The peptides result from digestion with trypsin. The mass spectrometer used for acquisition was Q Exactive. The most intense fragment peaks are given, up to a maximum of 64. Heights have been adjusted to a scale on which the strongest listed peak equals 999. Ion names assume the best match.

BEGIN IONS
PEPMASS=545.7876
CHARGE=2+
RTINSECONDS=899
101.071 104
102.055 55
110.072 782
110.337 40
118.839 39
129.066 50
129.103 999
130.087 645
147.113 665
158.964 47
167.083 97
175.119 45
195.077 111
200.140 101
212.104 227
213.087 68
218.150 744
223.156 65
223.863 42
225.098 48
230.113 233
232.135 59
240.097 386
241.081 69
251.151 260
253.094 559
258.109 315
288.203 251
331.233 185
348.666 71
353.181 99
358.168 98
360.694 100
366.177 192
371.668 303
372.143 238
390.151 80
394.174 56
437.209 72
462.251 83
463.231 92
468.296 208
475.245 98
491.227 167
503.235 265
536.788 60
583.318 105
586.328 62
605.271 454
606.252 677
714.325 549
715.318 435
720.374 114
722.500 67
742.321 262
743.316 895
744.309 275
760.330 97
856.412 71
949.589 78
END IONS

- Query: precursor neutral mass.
  It comes to 1089.561 Da, via (m/z − 1.00728) × 2.

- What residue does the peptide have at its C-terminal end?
  That is lysine (K).

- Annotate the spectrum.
  a1 101.071, E immonium 102.055, H immonium 110.072, y1-H2O 129.103, y1-NH3 130.087, y1 147.113, y2-H2O 200.140, y2 218.150, int IH-CO 223.156, int HD-CO 225.098, a2 230.113, b2-H2O 240.097, b2-NH3 241.081, int IH 251.151, int HD 253.094, b2 258.109, y3 331.233, b3-H2O 353.181, y6^2+ 360.694, int IHD 366.177, b6-H2O^2+ 371.668, int HDH 390.151, b7^2+ 437.209, y4 468.296, b4-NH3 491.227, int IHDH 503.235, precursor-H2O^2+ 536.788, y5 583.318, b5-H2O 605.271, b5-NH3 606.252, y6 720.374, b6-H2O 742.321, b6-NH3 743.316, b6 760.330

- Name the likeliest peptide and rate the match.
  #1 QEIHDHIAK [0.99]